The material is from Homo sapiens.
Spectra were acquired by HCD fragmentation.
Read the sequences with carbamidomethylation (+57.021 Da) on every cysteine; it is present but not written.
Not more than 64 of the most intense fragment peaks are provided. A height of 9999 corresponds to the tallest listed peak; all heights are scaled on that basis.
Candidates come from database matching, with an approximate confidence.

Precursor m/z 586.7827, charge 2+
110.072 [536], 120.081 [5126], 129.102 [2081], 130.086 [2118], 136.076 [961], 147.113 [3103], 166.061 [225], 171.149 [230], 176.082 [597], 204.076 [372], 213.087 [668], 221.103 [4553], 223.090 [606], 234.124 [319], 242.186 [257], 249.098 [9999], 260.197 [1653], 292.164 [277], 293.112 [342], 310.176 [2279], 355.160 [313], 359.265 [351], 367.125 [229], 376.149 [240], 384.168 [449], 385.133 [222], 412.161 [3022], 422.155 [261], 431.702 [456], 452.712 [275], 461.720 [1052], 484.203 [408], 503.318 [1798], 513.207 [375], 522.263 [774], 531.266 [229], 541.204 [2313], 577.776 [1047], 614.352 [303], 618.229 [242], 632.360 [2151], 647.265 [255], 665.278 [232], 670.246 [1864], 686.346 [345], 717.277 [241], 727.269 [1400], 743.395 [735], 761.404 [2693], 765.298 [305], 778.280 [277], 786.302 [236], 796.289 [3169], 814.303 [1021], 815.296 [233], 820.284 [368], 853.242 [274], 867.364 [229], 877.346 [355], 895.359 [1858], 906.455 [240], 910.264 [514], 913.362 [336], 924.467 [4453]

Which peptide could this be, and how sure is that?
  [Gln->pyro-Glu]-QHYEEGSVIK: 99%

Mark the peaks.
- 249.098: b2
- 221.103: a2
- 924.467: y8
- 796.289: b7-H2O
- 147.113: y1
- 412.161: b3
- 761.404: y7
- 541.204: b4
- 632.360: y6
- 130.086: y1-NH3
- 129.102: y1-H2O
- 670.246: b5
- 895.359: b8-H2O
- 503.318: y5
- 260.197: y2
- 727.269: b6
- 577.776: precursor-H2O^2+
- 814.303: b7
- 136.076: immonium Y
- 522.263: y9-H2O^2+
- 743.395: y7-H2O
- 110.072: immonium H
- 384.168: a3
- 513.207: a4
- 359.265: y3
- 293.112: int YE
- 913.362: b8
- 614.352: y6-H2O
- 422.155: int YEE
- 242.186: y2-H2O
- 906.455: y8-H2O
- 786.302: a7
- 531.266: y9^2+

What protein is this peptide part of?
Tubulointerstitial nephritis antigen (TINAG, Q9UJW2), residues 125 to 134.

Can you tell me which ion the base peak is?
The identity of the m/z 249.098 peak is b2: the first 2 residues (QH), charge 1+.